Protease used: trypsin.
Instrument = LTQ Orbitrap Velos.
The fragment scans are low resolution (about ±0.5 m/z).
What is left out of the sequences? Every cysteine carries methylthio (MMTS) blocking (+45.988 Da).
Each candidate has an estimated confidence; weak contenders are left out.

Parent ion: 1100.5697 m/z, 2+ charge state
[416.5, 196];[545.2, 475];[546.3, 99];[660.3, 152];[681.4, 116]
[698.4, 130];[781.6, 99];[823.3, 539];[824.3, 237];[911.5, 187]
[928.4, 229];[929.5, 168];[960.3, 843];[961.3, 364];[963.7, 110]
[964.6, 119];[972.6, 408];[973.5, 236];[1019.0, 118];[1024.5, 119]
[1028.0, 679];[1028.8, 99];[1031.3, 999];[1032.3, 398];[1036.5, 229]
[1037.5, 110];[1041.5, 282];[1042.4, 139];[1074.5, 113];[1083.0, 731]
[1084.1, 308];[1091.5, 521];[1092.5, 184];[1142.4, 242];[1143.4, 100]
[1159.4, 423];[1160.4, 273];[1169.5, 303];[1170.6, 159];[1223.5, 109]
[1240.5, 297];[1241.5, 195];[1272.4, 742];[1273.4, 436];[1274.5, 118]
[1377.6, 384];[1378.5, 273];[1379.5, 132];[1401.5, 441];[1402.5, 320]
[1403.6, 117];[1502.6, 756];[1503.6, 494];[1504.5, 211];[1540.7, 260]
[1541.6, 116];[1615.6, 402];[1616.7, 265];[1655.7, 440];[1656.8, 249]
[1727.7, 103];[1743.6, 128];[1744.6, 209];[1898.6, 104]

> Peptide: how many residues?
Peptide length = 18 residues.

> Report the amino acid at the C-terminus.
Arginine [R].

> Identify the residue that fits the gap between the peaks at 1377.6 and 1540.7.
It works out to 163.1, which fits tyrosine (Y) (residue mass 163.1).

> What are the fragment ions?
545.2 = y4, 660.3 = y5 +D, 823.3 = y6 +Y, 960.3 = y7 +H, 1031.3 = y8 +A, 1159.4 = y9 +Q, 1272.4 = y10 +L, 1401.5 = y11 +E, 1502.6 = y12 +T, 1615.6 = y13 +L, 1743.6 = y14 +Q, 972.6 = y16^2 +SL, 1036.5 = y17^2 +Q, 698.4 = b6, 928.4 = b8 +TE, 1041.5 = b9 +L, 1169.5 = b10 +Q, 1240.5 = b11 +A, 1377.6 = b12 +H, 1540.7 = b13 +Y, 1655.7 = b14 +D, 1142.4 = y9-17, 1024.5 = b9-17, 1223.5 = b11-17, 1091.5 = prec-18^2, 546.3 = y4 M+1, 824.3 = y6 M+1, 929.5 = b8 M+1, 961.3 = y7 M+1, 1032.3 = y8 M+1, 1042.4 = b9 M+1, 1143.4 = y9-17 M+1, 1160.4 = y9 M+1, 1170.6 = b10 M+1, 1241.5 = b11 M+1, 1273.4 = y10 M+1, 1378.5 = b12 M+1, 1402.5 = y11 M+1, 1503.6 = y12 M+1, 1541.6 = b13 M+1, 1616.7 = y13 M+1, 1656.8 = b14 M+1

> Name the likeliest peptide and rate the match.
KQSLQLTELQAHYDEIQR [99%]